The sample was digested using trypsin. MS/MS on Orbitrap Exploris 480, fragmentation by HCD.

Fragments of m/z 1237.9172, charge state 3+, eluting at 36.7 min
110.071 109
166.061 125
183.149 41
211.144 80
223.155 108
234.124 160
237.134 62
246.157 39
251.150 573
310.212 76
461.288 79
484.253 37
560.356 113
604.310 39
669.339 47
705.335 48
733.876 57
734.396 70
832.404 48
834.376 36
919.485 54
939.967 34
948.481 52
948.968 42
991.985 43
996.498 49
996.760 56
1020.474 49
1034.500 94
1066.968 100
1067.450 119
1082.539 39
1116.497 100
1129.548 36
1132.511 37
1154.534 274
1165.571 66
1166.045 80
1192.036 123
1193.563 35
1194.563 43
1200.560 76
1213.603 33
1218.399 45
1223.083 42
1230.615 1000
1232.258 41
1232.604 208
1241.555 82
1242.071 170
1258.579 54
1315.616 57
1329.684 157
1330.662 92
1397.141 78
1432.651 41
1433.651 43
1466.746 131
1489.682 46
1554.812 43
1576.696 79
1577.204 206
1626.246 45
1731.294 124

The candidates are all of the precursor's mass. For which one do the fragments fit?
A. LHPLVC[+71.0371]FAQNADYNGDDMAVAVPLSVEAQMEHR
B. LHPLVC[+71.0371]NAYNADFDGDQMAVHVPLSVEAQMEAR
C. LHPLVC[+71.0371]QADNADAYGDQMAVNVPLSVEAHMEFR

Answer: B, LHPLVC[+71.0371]NAYNADFDGDQMAVHVPLSVEAQMEAR.

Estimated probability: 90%
Fragment assignments: y2 (246.157); y6 (705.335); y7 (834.376); y9 (1020.474); y11 (1230.615); y12 (1329.684); y13 (1466.746); y13 2+ (733.876); y17 2+ (948.481); y19 2+ (1034.500); y22 2+ (1223.083); y23 2+ (1258.579); y24 2+ (1315.616); y25 2+ (1397.141); y26 2+ (1432.651); y27 2+ (1489.682); y28 2+ (1576.696); y29 2+ (1626.246); y31 2+ (1731.294); y31 3+ (1154.534); b2 (251.150); b4 (461.288); b5 (560.356); b6 (734.396); b8 (919.485); b9 (1082.539); b21 2+ (1192.036); b22 2+ (1241.555); y11-NH3 (1213.603); y17-NH3 2+ (939.967); a2 (223.155); precursor-NH3 3+ (1232.258); internal-PL-CO (183.149); internal-PL (211.144); internal-VH (237.134); internal-PLV (310.212); internal-PLVC[+71.0371]NA (669.339); Imm-H (110.071); y28 2+ M+1 (1577.204)